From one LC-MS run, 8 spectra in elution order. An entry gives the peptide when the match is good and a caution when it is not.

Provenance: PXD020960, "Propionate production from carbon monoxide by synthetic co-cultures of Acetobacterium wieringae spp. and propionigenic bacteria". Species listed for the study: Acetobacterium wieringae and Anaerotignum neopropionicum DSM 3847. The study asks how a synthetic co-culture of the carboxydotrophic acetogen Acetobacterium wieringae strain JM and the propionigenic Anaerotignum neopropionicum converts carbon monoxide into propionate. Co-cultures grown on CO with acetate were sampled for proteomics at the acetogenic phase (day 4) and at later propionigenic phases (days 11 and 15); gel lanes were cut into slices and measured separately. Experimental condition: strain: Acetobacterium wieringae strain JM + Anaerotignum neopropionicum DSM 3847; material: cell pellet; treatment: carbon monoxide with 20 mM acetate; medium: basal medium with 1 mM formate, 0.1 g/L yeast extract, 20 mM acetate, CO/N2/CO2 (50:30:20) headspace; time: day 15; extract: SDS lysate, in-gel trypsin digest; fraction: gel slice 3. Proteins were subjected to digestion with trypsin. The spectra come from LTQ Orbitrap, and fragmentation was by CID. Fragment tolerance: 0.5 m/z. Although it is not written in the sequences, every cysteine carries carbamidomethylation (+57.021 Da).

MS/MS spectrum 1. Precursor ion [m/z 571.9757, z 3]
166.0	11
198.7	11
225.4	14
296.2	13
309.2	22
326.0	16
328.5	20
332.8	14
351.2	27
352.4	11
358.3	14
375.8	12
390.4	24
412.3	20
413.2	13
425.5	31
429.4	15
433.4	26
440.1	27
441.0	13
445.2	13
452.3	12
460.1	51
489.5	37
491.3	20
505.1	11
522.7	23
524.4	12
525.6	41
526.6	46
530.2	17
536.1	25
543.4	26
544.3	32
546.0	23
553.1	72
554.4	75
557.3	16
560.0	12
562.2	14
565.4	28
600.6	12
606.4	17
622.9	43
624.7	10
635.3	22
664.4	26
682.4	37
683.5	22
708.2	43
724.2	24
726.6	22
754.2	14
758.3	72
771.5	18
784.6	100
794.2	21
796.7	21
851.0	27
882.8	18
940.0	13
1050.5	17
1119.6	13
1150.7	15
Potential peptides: {"VVTPNLPEAEVITGM[Oxidation]K": "strong, 90%"}
Molecular formula: C75H128N18O25S
Calculated monoisotopic mass: 1712.9019 Da
Mass error: +2.0 ppm
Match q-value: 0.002
Interpreted peaks:
166.0	11	?
198.7	11	?
225.4	14	?
296.2	13	?
309.2	22	?
326.0	16	?
328.5	20	?
332.8	14	y_6++
351.2	27	y_3+
352.4	11	?
358.3	14	?
375.8	12	?
390.4	24	?
412.3	20	?
413.2	13	?
425.5	31	b_8++
429.4	15	?
433.4	26	?
440.1	27	?
441.0	13	?
445.2	13	?
452.3	12	y_4+
460.1	51	?
489.5	37	?
491.3	20	?
505.1	11	?
522.7	23	?
524.4	12	?
525.6	41	b_10++
526.6	46	?
530.2	17	?
536.1	25	?
543.4	26	?
544.3	32	?
546.0	23	y_10++
553.1	72	?
554.4	75	?
557.3	16	?
560.0	12	?
562.2	14	?
565.4	28	y_5+
600.6	12	?
606.4	17	b_6-H2O+
622.9	43	b_12-H2O++
624.7	10	?
635.3	22	?
664.4	26	y_6+
682.4	37	b_13++
683.5	22	?
708.2	43	y_13++
724.2	24	?
726.6	22	?
754.2	14	?
758.3	72	y_14++
771.5	18	?
784.6	100	b_15++
794.2	21	?
796.7	21	?
851.0	27	?
882.8	18	?
940.0	13	?
1050.5	17	b_10+
1119.6	13	?
1150.7	15	?

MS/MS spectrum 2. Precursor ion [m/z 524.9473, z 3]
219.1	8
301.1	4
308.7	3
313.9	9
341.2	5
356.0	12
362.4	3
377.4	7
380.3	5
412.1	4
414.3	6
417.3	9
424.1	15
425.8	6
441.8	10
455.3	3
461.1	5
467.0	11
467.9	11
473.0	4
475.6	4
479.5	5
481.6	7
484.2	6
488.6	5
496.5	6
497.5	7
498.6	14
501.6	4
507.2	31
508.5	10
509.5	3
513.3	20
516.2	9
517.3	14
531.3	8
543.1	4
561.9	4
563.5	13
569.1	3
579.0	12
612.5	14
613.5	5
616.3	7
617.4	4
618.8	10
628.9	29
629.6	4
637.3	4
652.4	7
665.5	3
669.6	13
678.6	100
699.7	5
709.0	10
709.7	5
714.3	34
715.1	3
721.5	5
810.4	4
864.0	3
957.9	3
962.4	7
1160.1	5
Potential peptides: {"GVLTTENIEQAIER": "strong, 85%"}
Molecular formula: C66H113N19O25
Calculated monoisotopic mass: 1571.8155 Da
Mass error: +2.9 ppm
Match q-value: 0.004
Interpreted peaks:
219.1	8	?
301.1	4	?
308.7	3	?
313.9	9	?
341.2	5	?
356.0	12	?
362.4	3	?
377.4	7	?
380.3	5	?
412.1	4	?
414.3	6	?
417.3	9	y_3+
424.1	15	?
425.8	6	?
441.8	10	?
455.3	3	?
461.1	5	?
467.0	11	?
467.9	11	?
473.0	4	?
475.6	4	?
479.5	5	?
481.6	7	?
484.2	6	?
488.6	5	?
496.5	6	?
497.5	7	?
498.6	14	?
501.6	4	?
507.2	31	?
508.5	10	?
509.5	3	?
513.3	20	?
516.2	9	?
517.3	14	?
531.3	8	?
543.1	4	?
561.9	4	?
563.5	13	?
569.1	3	?
579.0	12	b_11++
612.5	14	?
613.5	5	?
616.3	7	y_5+
617.4	4	?
618.8	10	?
628.9	29	?
629.6	4	?
637.3	4	?
652.4	7	y_11++
665.5	3	?
669.6	13	?
678.6	100	?
699.7	5	?
709.0	10	y_12++
709.7	5	?
714.3	34	?
715.1	3	?
721.5	5	?
810.4	4	?
864.0	3	?
957.9	3	?
962.4	7	?
1160.1	5	?

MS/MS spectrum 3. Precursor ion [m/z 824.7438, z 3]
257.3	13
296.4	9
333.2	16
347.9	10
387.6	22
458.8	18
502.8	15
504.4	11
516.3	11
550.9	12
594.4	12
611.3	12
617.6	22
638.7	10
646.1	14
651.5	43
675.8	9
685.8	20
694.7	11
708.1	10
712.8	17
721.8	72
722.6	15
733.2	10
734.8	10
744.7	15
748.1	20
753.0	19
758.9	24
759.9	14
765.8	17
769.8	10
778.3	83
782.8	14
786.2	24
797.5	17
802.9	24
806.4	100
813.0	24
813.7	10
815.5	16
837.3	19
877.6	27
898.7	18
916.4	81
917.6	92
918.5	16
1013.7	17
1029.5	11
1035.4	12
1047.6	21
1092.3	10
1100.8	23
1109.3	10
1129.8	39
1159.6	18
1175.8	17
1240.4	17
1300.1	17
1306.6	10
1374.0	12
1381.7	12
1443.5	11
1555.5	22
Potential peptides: {"ISSVEDIQDGDVIAIPSDLTNGGR as its M+1 isotope": "moderate, 80%", "ISSVEDIQDGDVIAIPSDLTN[Deamidated]GGR": "very weak, 5%"}
Interpreted peaks, assuming the first:
257.3	13	?
296.4	9	?
333.2	16	?
347.9	10	?
387.6	22	b_4+
458.8	18	?
502.8	15	?
504.4	11	y_5+
516.3	11	b_5+
550.9	12	?
594.4	12	?
611.3	12	?
617.6	22	y_6+
638.7	10	?
646.1	14	?
651.5	43	?
675.8	9	?
685.8	20	?
694.7	11	?
708.1	10	?
712.8	17	?
721.8	72	b_14++
722.6	15	?
733.2	10	?
734.8	10	?
744.7	15	b_7+
748.1	20	?
753.0	19	?
758.9	24	?
759.9	14	?
765.8	17	?
769.8	10	b_15-H2O++
778.3	83	b_15++
782.8	14	?
786.2	24	?
797.5	17	?
802.9	24	?
806.4	100	?
813.0	24	?
813.7	10	?
815.5	16	?
837.3	19	?
877.6	27	?
898.7	18	?
916.4	81	y_9+
917.6	92	?
918.5	16	?
1013.7	17	?
1029.5	11	y_10+
1035.4	12	b_20++
1047.6	21	?
1092.3	10	b_21++
1100.8	23	y_11+
1109.3	10	?
1129.8	39	?
1159.6	18	b_11+
1175.8	17	?
1240.4	17	?
1300.1	17	?
1306.6	10	?
1374.0	12	?
1381.7	12	?
1443.5	11	?
1555.5	22	?

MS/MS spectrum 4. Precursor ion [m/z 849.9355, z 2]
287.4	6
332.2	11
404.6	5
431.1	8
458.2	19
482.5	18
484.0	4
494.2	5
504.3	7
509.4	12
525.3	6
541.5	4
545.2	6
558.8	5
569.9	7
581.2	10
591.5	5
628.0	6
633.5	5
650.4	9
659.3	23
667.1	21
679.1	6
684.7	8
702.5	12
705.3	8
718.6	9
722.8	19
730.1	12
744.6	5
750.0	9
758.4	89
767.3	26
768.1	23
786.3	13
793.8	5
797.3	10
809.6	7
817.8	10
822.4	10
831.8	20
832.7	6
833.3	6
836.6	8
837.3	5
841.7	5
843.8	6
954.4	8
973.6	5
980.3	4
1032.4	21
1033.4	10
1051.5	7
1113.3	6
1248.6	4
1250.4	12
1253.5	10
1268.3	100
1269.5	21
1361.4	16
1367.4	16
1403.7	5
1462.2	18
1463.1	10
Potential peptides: {"FIAVPSTSGTASEITAF": "moderate, 70%"}
Interpreted peaks:
287.4	6	?
332.2	11	b_3+
404.6	5	?
431.1	8	b_4+
458.2	19	?
482.5	18	?
484.0	4	?
494.2	5	?
504.3	7	?
509.4	12	?
525.3	6	?
541.5	4	?
545.2	6	?
558.8	5	?
569.9	7	?
581.2	10	?
591.5	5	?
628.0	6	?
633.5	5	?
650.4	9	?
659.3	23	?
667.1	21	y_6+
679.1	6	?
684.7	8	?
702.5	12	?
705.3	8	?
718.6	9	?
722.8	19	?
730.1	12	?
744.6	5	?
750.0	9	?
758.4	89	?
767.3	26	?
768.1	23	?
786.3	13	?
793.8	5	?
797.3	10	?
809.6	7	?
817.8	10	?
822.4	10	?
831.8	20	?
832.7	6	?
833.3	6	?
836.6	8	?
837.3	5	?
841.7	5	?
843.8	6	?
954.4	8	?
973.6	5	?
980.3	4	?
1032.4	21	b_11+
1033.4	10	b_11+ iso1
1051.5	7	?
1113.3	6	?
1248.6	4	b_13+
1250.4	12	y_13-H2O+
1253.5	10	?
1268.3	100	y_13+
1269.5	21	y_13+ iso1
1361.4	16	b_14+
1367.4	16	y_14+
1403.7	5	?
1462.2	18	?
1463.1	10	?

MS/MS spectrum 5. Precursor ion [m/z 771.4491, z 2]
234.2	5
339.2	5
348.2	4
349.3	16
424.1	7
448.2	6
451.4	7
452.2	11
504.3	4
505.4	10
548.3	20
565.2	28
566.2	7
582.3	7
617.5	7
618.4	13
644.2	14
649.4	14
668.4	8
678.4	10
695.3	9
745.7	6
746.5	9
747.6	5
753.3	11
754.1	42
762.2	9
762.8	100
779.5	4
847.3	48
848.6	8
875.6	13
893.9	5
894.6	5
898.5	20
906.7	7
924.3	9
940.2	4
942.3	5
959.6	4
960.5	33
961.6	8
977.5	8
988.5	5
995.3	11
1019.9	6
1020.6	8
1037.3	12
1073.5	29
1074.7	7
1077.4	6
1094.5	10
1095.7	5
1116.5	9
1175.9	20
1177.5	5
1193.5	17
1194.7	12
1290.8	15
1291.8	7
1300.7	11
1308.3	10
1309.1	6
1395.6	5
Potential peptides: {"QLNILLTQLGVN[Deamidated]SK": "strong, 95%"}
Molecular formula: C68H120N18O22
Calculated monoisotopic mass: 1540.8825 Da
Mass error: +0.8 ppm
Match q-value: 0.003
Interpreted peaks:
234.2	5	y_2+
339.2	5	b_3-NH3+
348.2	4	?
349.3	16	y_3+
424.1	7	y_8++
448.2	6	y_4+
451.4	7	?
452.2	11	b_4-NH3+
504.3	4	?
505.4	10	?
548.3	20	?
565.2	28	b_5-NH3+
566.2	7	b_5-NH3+ iso1
582.3	7	b_5+
617.5	7	?
618.4	13	y_6+
644.2	14	?
649.4	14	?
668.4	8	?
678.4	10	b_6-NH3+
695.3	9	b_6+
745.7	6	?
746.5	9	y_7+
747.6	5	y_7+ iso1
753.3	11	?
754.1	42	?
762.2	9	?
762.8	100	precursor-H2O++
779.5	4	b_7-NH3+
847.3	48	y_8+
848.6	8	?
875.6	13	?
893.9	5	?
894.6	5	?
898.5	20	?
906.7	7	?
924.3	9	b_8+
940.2	4	?
942.3	5	y_9-H2O+
959.6	4	?
960.5	33	y_9+
961.6	8	y_9+ iso1
977.5	8	?
988.5	5	?
995.3	11	?
1019.9	6	?
1020.6	8	b_9-NH3+
1037.3	12	b_9+
1073.5	29	y_10+
1074.7	7	?
1077.4	6	b_10-NH3+
1094.5	10	b_10+
1095.7	5	b_10+ iso1
1116.5	9	?
1175.9	20	?
1177.5	5	?
1193.5	17	b_11+
1194.7	12	b_11+ iso1
1290.8	15	b_12-H2O+
1291.8	7	b_12-H2O+ iso1
1300.7	11	y_12+
1308.3	10	?
1309.1	6	?
1395.6	5	?

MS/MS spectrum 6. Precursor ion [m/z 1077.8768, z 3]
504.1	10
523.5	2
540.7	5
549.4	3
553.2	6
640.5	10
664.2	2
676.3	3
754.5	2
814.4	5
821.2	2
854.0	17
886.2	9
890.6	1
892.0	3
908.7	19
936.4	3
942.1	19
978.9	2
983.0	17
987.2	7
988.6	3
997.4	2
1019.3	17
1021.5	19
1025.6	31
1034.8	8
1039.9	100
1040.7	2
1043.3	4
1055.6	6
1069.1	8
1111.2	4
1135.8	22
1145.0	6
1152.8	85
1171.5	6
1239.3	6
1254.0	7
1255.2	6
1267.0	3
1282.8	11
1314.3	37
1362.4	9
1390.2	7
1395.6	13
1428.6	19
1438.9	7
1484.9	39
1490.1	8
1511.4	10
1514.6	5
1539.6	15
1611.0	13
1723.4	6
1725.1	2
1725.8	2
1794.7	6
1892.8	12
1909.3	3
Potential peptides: {"INEM[Oxidation]YSEENELNQLANGLPIKPIIDLED as its M+1 isotope": "strong, 90%"}
Molecular formula: C140H224N34O51S
Calculated monoisotopic mass: 3229.5700 Da
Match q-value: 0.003
Interpreted peaks:
504.1	10	b_4+
523.5	2	?
540.7	5	?
549.4	3	?
553.2	6	?
640.5	10	?
664.2	2	?
676.3	3	?
754.5	2	?
814.4	5	y_7+
821.2	2	?
854.0	17	?
886.2	9	?
890.6	1	?
892.0	3	?
908.7	19	?
936.4	3	?
942.1	19	?
978.9	2	?
983.0	17	?
987.2	7	?
988.6	3	y_18++
997.4	2	?
1019.3	17	?
1021.5	19	?
1025.6	31	?
1034.8	8	?
1039.9	100	b_18++
1040.7	2	?
1043.3	4	?
1055.6	6	y_9+
1069.1	8	?
1111.2	4	?
1135.8	22	y_10-NH3+ or b_20-H2O++
1145.0	6	b_20++
1152.8	85	y_10+
1171.5	6	?
1239.3	6	y_22++
1254.0	7	?
1255.2	6	?
1267.0	3	?
1282.8	11	y_23++
1314.3	37	b_23++
1362.4	9	?
1390.2	7	?
1395.6	13	?
1428.6	19	b_25++ or y_25-H2O++
1438.9	7	?
1484.9	39	b_26++
1490.1	8	?
1511.4	10	?
1514.6	5	?
1539.6	15	?
1611.0	13	?
1723.4	6	?
1725.1	2	?
1725.8	2	?
1794.7	6	b_15+
1892.8	12	?
1909.3	3	?

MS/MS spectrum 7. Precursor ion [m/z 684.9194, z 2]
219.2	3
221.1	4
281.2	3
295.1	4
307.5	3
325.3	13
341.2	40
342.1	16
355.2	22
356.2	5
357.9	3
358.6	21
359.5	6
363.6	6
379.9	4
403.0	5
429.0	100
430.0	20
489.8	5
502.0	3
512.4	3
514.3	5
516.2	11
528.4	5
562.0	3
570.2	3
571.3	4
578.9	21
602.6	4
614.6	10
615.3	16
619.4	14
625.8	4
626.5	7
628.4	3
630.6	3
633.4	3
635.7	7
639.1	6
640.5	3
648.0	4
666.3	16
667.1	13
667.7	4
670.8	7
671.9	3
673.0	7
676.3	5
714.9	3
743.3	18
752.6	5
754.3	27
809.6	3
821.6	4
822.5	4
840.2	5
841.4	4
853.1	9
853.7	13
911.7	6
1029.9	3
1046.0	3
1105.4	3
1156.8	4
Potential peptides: {"AFAIIVGAPAGIGVL": "very strong, 99%"}
Molecular formula: C66H109N15O16
Calculated monoisotopic mass: 1367.8177 Da
Mass error: +4.8 ppm
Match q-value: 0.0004
Interpreted peaks:
219.2	3	?
221.1	4	?
281.2	3	?
295.1	4	?
307.5	3	?
325.3	13	?
341.2	40	?
342.1	16	?
355.2	22	?
356.2	5	?
357.9	3	?
358.6	21	?
359.5	6	?
363.6	6	?
379.9	4	?
403.0	5	b_4+
429.0	100	?
430.0	20	?
489.8	5	?
502.0	3	?
512.4	3	?
514.3	5	?
516.2	11	b_5+
528.4	5	?
562.0	3	?
570.2	3	?
571.3	4	?
578.9	21	?
602.6	4	?
614.6	10	?
615.3	16	b_6+
619.4	14	?
625.8	4	?
626.5	7	?
628.4	3	?
630.6	3	?
633.4	3	?
635.7	7	?
639.1	6	?
640.5	3	?
648.0	4	?
666.3	16	?
667.1	13	?
667.7	4	?
670.8	7	?
671.9	3	?
673.0	7	?
676.3	5	?
714.9	3	?
743.3	18	b_8+
752.6	5	?
754.3	27	y_9+
809.6	3	?
821.6	4	?
822.5	4	?
840.2	5	b_9+
841.4	4	?
853.1	9	y_10+
853.7	13	?
911.7	6	?
1029.9	3	?
1046.0	3	?
1105.4	3	?
1156.8	4	?

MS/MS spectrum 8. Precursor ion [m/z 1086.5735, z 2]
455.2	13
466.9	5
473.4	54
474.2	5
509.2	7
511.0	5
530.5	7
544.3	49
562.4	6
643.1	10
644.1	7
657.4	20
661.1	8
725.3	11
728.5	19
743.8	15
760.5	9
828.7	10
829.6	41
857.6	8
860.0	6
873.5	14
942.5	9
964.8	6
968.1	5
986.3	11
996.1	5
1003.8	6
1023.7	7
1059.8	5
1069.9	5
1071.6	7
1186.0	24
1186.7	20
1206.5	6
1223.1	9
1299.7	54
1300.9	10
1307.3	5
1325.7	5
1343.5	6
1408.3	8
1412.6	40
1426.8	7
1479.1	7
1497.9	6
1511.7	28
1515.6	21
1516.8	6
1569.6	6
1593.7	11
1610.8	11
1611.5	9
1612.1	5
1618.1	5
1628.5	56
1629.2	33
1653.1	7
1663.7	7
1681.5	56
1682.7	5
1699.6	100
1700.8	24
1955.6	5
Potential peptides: {"GGM[Oxidation]NDGIVLLDELTALAPGTAK": "very strong, 99%"}
Molecular formula: C93H158N24O33S
Calculated monoisotopic mass: 2171.1144 Da
Mass error: +8.3 ppm
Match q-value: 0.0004
Interpreted peaks:
455.2	13	y_5-H2O+
466.9	5	?
473.4	54	y_5+
474.2	5	?
509.2	7	?
511.0	5	?
530.5	7	?
544.3	49	y_6+
562.4	6	?
643.1	10	b_7-H2O+
644.1	7	?
657.4	20	y_7+
661.1	8	b_7+
725.3	11	?
728.5	19	y_8+
743.8	15	?
760.5	9	b_8+
828.7	10	?
829.6	41	y_9+
857.6	8	?
860.0	6	?
873.5	14	b_9+
942.5	9	y_10+
964.8	6	?
968.1	5	?
986.3	11	b_10+
996.1	5	?
1003.8	6	?
1023.7	7	?
1059.8	5	?
1069.9	5	?
1071.6	7	y_11+
1186.0	24	?
1186.7	20	y_12+
1206.5	6	?
1223.1	9	?
1299.7	54	y_13+
1300.9	10	?
1307.3	5	?
1325.7	5	b_13-H2O+
1343.5	6	b_13+
1408.3	8	?
1412.6	40	y_14+
1426.8	7	b_14-H2O+
1479.1	7	?
1497.9	6	?
1511.7	28	y_15+
1515.6	21	b_15+
1516.8	6	?
1569.6	6	?
1593.7	11	?
1610.8	11	b_16-H2O+
1611.5	9	?
1612.1	5	?
1618.1	5	?
1628.5	56	b_16+
1629.2	33	?
1653.1	7	?
1663.7	7	?
1681.5	56	?
1682.7	5	?
1699.6	100	b_17+
1700.8	24	b_17+ iso1
1955.6	5	?